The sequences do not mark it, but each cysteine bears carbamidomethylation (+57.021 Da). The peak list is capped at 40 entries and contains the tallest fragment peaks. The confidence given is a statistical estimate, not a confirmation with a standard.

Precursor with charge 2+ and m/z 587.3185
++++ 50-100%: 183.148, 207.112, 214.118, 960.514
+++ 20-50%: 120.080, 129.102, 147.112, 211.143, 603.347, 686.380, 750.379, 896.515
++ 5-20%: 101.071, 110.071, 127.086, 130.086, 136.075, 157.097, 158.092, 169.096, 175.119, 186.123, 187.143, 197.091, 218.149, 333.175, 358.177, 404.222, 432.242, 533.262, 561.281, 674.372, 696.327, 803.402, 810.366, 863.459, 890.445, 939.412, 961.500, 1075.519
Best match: VNPIM[Oxidation]SAQVAK, 0.99
Mass error: +0.1 ppm
Backbone bonds with an ion: 6 of 10
Order not shown by the fragments: V1-N2, S6-V9
Peak labels: 960.514 y9+ | 214.118 b2+ | 750.379 y7+ | 896.515 y9-CH4SO+ | 686.380 y7-CH4SO+ | 129.102 y1-H2O+ | 147.112 y1+ | 603.347 y6+ | 197.091 b2-NH3+ | 130.086 y1-NH3+ | 863.459 y8+ | 218.149 y2+ | 358.177 int PIM[Oxidation] | 186.123 a2+ | 101.071 imm(Q)

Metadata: enzyme=trypsin. MS instrument: Q Exactive. Note that fragments of known charge are reported as if singly charged.